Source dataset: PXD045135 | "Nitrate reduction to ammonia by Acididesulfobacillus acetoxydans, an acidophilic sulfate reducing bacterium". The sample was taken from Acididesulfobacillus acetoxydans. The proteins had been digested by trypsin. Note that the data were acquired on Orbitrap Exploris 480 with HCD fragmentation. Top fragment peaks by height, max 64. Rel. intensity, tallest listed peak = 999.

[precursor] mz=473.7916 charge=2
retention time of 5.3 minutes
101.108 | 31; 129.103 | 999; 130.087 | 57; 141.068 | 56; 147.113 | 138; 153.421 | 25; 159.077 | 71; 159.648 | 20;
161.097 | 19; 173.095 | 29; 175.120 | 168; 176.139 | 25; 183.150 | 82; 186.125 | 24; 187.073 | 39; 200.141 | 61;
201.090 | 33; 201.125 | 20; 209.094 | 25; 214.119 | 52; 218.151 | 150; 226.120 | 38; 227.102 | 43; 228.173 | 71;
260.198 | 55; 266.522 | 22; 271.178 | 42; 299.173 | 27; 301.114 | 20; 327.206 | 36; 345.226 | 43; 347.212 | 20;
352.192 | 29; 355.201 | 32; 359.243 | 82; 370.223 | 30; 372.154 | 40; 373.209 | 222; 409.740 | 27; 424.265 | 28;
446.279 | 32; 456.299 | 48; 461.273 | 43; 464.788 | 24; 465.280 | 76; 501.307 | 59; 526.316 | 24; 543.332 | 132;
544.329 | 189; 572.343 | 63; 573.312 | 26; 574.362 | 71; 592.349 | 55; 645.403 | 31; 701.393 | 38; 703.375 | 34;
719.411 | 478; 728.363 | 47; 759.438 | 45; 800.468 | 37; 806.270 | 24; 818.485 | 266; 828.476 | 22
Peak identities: y1 +K at 147.113 | y3 +PE at 373.209 | y4 +K at 501.307 | y5 +A at 572.343 | y6 +F at 719.411 | y7 +V at 818.485 | y7++ at 409.740 | b2 +KV at 228.173 | b4 +FA at 446.279 | b7 +KPE at 800.468 | y1-H2O at 129.103 | y1-NH3 at 130.087 | y3-H2O at 355.201 | y6-H2O at 701.393 | b6-H2O++ at 327.206 | a1 at 101.108 | p-H2O++ at 464.788 | p-NH3++ at 465.280
Likeliest peptide: KVFAKPEK [0.99]
Mods: none | Monoisotopic mass: 945.5648 Da | Matched intensity: 55% | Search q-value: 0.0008 | Protein: Ferritin- like diiron domain protein (DEACI_0923, A0A8S0WWG6) | Organism: Acididesulfobacillus acetoxydans | Residues the ladder does not order: P6-E7